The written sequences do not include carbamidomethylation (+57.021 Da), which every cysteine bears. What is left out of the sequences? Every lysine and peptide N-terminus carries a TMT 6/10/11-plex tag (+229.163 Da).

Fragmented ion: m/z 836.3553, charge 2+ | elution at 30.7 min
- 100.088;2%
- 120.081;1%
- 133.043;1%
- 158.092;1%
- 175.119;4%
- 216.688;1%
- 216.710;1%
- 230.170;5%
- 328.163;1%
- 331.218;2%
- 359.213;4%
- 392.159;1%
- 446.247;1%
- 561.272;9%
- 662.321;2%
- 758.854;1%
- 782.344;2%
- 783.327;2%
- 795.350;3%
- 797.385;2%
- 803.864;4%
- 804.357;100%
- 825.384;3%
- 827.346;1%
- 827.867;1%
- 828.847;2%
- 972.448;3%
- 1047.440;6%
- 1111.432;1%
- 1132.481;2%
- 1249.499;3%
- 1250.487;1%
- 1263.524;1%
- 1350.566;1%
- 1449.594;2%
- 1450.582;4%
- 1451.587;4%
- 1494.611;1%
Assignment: ESDTYFCMSM(ox)R
Confidence in the match: high
Calculated mass: 1670.6942 Da
Explained intensity: 84%
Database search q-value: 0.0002
Protein: Peptidylglycine alpha-amidating monooxygenase (Pam, P14925)
Protein positions: 75-85
Neutral mass: 1670.696 Da
Matched peaks: 175.119 is y(1), 1111.432 is y(8), 359.213 is b(1), 446.247 is b(2), 561.272 is b(3), 662.321 is b(4), 825.384 is b(5), 972.448 is b(6), 1132.481 is b(7), 1263.524 is b(8), 1350.566 is b(9), 158.092 is y(1)-NH3, 392.159 is y(3)-NH3, 783.327 is y(6)-CH4SO, 1047.440 is y(8)-CH4SO, 1249.499 is y(10)-CH4SO, 331.218 is a(1), 797.385 is a(5), 804.357 is precursor-CH4SO²⁺, 827.346 is precursor-H2O²⁺, 120.081 is F immonium, 133.043 is C(cam) immonium, 230.170 is cleaved tag

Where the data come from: Organism: Rattus norvegicus. The sample: material: adenohypophysis; multiplexed conditions: negative control and GnRH (gonadorelin) treated. The peptides result from digestion with trypsin. Instrument: Q Exactive HF; fragmentation: HCD.